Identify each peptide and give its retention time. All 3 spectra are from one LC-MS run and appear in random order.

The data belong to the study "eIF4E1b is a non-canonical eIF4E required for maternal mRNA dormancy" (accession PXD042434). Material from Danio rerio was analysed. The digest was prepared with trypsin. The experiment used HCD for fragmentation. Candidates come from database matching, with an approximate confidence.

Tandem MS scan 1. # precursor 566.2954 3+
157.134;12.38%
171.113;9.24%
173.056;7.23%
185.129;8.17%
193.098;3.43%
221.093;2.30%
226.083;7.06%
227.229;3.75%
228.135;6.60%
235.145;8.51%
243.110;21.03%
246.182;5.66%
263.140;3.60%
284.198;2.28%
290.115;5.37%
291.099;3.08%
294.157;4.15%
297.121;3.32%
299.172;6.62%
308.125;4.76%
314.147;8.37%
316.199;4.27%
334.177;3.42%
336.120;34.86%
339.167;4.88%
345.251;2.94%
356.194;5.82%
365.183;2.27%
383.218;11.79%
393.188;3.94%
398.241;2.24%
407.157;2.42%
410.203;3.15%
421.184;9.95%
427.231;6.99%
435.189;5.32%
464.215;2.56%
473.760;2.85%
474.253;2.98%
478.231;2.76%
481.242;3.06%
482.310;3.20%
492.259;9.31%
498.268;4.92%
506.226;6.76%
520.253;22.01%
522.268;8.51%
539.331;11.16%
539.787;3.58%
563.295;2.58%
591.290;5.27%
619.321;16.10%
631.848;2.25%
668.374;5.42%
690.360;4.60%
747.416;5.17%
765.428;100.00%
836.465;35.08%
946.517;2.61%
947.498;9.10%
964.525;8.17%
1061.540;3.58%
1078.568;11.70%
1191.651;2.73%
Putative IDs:
#1 DGYVALNQAPEGHVVK [secure]
Annotated peaks: y7 765.428, y8 836.465, b3 336.120, internal PEGHV 520.253, internal NQ 243.110, internal PEGHVV 619.321, internal AL-CO 157.134, y7 2+ 383.218, y10 1078.568, y5 539.331, internal PEGH 421.184, internal VA 171.113, y9-NH3 947.498, internal YV-CO 235.145, internal NQA 314.147, internal AL 185.129, y9 964.525, b2 173.056, internal ALNQ 427.231, b5 506.226, internal ALN 299.172, internal LN 228.135, internal LNQ 356.194, y2 246.182, y6 668.374, b4 435.189, y7-H2O 747.416, a3 308.125, internal GHV 294.157, internal YV 263.140, y10 2+ 539.787, y10-NH3 1061.540, internal GY-CO 193.098, internal YVA 334.177, y4 482.310, y9-NH3 2+ 474.253, y3 345.251, y9-H2O 2+ 473.760, a5 478.231, y11 1191.651, y9-H2O 946.517, internal GY 221.093, internal VAL 284.198, y12 2+ 631.848, internal VALN 398.241
RT (min): 50.9

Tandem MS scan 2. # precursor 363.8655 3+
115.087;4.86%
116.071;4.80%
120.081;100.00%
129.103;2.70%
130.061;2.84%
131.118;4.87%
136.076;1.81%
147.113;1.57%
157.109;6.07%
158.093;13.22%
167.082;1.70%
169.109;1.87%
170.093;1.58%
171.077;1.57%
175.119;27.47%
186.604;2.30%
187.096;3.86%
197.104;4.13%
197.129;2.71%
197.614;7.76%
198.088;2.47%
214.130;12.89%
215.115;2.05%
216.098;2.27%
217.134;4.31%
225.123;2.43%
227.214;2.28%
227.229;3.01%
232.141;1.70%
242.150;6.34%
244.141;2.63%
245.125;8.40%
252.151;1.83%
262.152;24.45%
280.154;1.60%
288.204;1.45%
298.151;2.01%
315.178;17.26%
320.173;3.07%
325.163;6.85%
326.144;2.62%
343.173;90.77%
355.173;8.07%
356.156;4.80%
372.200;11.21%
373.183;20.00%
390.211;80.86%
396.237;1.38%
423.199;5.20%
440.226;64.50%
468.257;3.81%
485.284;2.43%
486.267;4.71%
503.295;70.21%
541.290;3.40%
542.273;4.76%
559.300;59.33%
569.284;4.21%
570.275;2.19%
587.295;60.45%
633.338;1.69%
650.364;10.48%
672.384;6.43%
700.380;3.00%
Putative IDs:
#1 RGEPFLQSR [secure]
Annotated peaks: F immonium 120.081, b3 343.173, y3 390.211, y4 503.295, b4 440.226, b5 587.295, a5 559.300, y1 175.119, y2 262.152, y3-NH3 373.183, a3 315.178, y1-NH3 158.093, b2 214.130, y3-H2O 372.200, y5 650.364, y2-NH3 245.125, b3-H2O 325.163, a6 672.384, internal LQ 242.150, y1-H2O 157.109, b4-NH3 423.199, y4-NH3 486.267, b5-H2O 569.284, b2-NH3 197.104, y3-NH3 2+ 187.096, b6 700.380, y2-H2O 244.141, b3-NH3 326.144, internal QS-H2O 198.088, y4-H2O 485.284, y3-H2O 2+ 186.604, internal QS 216.098, y4 2+ 252.151, y5-NH3 633.338
RT (min): 30.7

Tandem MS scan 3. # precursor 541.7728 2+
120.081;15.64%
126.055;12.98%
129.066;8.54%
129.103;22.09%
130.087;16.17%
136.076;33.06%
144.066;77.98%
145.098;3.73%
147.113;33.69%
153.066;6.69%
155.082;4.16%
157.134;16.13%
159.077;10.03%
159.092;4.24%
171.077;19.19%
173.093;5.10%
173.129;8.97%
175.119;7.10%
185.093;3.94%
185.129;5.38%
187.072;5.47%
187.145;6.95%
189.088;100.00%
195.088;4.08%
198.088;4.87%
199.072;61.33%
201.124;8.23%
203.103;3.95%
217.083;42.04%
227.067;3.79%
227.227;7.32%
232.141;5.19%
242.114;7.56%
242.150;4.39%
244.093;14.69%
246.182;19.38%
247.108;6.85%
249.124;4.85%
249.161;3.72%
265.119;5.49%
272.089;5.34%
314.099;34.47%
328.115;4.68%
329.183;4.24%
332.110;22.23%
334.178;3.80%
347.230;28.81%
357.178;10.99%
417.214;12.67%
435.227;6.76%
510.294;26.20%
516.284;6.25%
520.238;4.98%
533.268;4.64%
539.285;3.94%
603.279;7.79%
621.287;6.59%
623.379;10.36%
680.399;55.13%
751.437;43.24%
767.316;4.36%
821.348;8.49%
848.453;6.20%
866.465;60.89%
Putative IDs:
#1 DTDAGLYTVK [secure]
Annotated peaks: a2 189.088, b2-H2O 199.072, y8 866.465, y6 680.399, y7 751.437, b2 217.083, b3-H2O 314.099, y1 147.113, Y immonium 136.076, y3 347.230, y4 510.294, b3 332.110, y1-H2O 129.103, y2 246.182, y1-NH3 130.087, internal DAG 244.093, internal DAGL 357.178, y5 623.379, internal DA-CO 159.077, internal TV-CO 173.129, internal AG 129.066, internal TV 201.124, internal YT-H2O 247.108, internal GLYT 435.227, y8-H2O 848.453, internal YT 265.119, internal DA 187.072, internal AGL 242.150, internal GLY 334.178
RT (min): 49.6